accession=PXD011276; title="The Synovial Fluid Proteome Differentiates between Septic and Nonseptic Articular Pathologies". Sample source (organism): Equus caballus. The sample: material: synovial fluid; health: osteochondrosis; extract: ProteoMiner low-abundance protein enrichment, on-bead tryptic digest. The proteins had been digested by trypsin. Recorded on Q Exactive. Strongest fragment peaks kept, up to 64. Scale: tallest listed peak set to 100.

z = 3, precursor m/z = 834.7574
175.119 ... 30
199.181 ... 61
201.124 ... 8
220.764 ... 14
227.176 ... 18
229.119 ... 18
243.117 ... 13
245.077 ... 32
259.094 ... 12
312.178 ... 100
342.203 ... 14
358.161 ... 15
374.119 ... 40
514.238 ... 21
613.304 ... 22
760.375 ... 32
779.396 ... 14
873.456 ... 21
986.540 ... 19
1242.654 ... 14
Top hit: ILDEEVFEGDIQQLLFVSDHR
Estimated probability: 99%
Also possible: none
Modifications: none; Molecular formula: C112H172N28O37; Theoretical neutral mass: 2501.2438 Da; Precursor mass error: +2.6 ppm; Share of listed intensity explained: 92%; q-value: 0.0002; Species: Equus caballus; Observed mass: 2501.250 Da
Labelled peaks: 312.18 = y2, 199.18 = a2, 374.12 = internal DEE, 760.38 = y6, 245.08 = internal DE, 175.12 = y1, 613.30 = y5, 873.46 = y7, 514.24 = y4, 986.54 = y8, 227.18 = b2, 229.12 = internal LD, 358.16 = internal LDE, 1242.65 = y10, 342.20 = b3, 259.09 = internal EE, 201.12 = internal LD-CO